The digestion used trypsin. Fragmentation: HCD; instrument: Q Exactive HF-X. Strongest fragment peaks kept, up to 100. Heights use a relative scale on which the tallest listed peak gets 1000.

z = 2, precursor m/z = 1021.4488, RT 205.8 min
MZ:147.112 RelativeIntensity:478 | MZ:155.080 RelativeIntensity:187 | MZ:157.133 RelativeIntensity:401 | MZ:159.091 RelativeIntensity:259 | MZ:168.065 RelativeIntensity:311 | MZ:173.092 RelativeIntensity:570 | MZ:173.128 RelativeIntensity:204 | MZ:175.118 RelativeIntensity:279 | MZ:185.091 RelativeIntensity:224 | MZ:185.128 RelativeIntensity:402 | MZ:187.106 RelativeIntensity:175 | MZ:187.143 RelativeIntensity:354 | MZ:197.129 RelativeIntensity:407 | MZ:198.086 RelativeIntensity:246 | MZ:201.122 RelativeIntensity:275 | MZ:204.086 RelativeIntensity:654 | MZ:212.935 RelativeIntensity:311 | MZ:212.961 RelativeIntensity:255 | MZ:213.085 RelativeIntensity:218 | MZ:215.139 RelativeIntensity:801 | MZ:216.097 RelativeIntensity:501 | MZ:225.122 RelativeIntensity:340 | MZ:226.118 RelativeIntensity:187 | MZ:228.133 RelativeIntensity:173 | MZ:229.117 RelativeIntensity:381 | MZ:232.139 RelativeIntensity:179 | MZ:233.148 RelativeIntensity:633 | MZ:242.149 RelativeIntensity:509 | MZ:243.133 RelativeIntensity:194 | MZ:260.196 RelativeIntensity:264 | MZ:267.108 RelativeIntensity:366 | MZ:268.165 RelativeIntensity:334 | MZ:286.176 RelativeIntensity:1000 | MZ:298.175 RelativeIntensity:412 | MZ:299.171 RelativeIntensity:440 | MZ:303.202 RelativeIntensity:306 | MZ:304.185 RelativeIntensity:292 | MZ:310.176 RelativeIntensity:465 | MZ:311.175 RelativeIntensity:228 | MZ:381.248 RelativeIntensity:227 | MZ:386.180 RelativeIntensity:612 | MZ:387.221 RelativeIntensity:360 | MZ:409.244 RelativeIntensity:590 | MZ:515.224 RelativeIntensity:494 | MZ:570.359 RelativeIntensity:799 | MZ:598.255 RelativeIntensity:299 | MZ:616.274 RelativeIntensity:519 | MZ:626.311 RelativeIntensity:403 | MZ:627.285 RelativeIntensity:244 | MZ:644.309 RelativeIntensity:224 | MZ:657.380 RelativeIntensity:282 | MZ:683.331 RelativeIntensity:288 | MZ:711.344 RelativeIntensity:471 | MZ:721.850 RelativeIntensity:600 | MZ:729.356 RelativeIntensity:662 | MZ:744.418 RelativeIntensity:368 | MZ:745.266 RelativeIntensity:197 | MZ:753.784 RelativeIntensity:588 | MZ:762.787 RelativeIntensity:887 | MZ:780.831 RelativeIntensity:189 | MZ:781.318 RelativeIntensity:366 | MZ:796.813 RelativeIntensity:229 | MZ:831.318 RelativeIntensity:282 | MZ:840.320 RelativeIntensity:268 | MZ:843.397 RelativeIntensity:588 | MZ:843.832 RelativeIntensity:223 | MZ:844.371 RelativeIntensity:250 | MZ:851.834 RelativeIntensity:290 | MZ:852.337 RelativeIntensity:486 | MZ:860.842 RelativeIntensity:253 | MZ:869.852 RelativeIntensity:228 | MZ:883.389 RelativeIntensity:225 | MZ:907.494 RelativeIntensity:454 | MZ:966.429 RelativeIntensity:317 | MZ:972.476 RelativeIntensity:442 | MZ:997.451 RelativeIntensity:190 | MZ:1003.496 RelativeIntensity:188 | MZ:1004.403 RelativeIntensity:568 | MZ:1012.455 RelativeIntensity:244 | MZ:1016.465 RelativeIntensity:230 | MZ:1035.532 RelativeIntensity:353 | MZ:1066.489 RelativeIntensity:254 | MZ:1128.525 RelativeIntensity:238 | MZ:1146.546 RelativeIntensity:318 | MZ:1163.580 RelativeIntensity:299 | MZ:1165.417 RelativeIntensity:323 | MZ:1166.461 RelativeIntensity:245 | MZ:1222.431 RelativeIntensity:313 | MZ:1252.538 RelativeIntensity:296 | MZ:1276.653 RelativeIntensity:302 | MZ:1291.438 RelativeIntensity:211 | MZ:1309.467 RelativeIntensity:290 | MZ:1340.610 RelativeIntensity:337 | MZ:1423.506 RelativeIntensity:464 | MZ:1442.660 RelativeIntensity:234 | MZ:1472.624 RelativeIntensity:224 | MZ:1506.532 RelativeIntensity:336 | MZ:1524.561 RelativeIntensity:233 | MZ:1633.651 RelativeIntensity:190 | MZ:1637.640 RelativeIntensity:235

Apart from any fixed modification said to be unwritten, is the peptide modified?
The answer is yes: carboxymethylation on C8 and carboxymethylation on C9.

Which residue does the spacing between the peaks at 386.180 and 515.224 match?
The spacing of 129.044 matches glutamate (E), whose residue mass is 129.043.

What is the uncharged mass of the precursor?
Take the m/z, subtract 1.00728, multiply what remains by 2, and you get 2040.883 Da.

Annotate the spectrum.
233.15,y2
304.19,y3
386.18,b3
515.22,b4
616.27,b5
729.36,b6
843.40,b7
1004.40,b8
1165.42,b9
1222.43,b10
1309.47,b11
1423.51,b12
1524.56,b13
762.79,b13 2+
1637.64,b14
869.85,b15 2+
215.14,y2-H2O
286.18,y3-H2O
387.22,y4-H2O
598.26,b5-H2O
711.34,b6-H2O
1291.44,b11-H2O
1506.53,b13-H2O
753.78,b13-H2O 2+
860.84,b15-H2O 2+
1012.46,p-H2O 2+

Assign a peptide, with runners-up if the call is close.
TFHETLNC[+58.0055]C[+58.0055]GSNTLTALT
ID confidence: 0.99

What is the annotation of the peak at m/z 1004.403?
m/z 1004.403 = b8; the first 8 residues (TFHETLNC), charge 1+.

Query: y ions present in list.
y2 and y3.

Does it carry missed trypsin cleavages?
It has none.

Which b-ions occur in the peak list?
b3, b4, b5, b6, b7, b8, b9, b10, b11, b12, b13, b14 and b15.